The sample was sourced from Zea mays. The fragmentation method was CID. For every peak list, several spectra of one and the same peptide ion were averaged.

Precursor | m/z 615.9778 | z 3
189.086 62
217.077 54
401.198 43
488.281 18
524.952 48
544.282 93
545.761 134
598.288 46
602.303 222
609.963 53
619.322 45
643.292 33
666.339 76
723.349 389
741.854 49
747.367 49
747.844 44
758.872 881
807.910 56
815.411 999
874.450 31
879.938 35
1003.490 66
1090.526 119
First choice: SELANQLSEKEEEIAR [secure]
Molecular formula: C76H128N22O31 | Calculated monoisotopic mass: 1844.9116 Da | Explained intensity: 88% | Backbone bonds with an ion: 10 of 15 | Residues whose order the peaks leave open: K10-E12, E13-R16
Ions assigned:
- y4, 488.281
- y7, 874.450
- y8, 1003.490
- y9, 1090.526
- y9 2+, 545.761
- y10 2+, 602.303
- y11 2+, 666.339
- y12 2+, 723.349
- y13 2+, 758.872
- y14 2+, 815.411
- y15 2+, 879.938
- b2, 217.077
- b4, 401.198
- b6, 643.292
- a2, 189.086
- p-H2O 3+, 609.963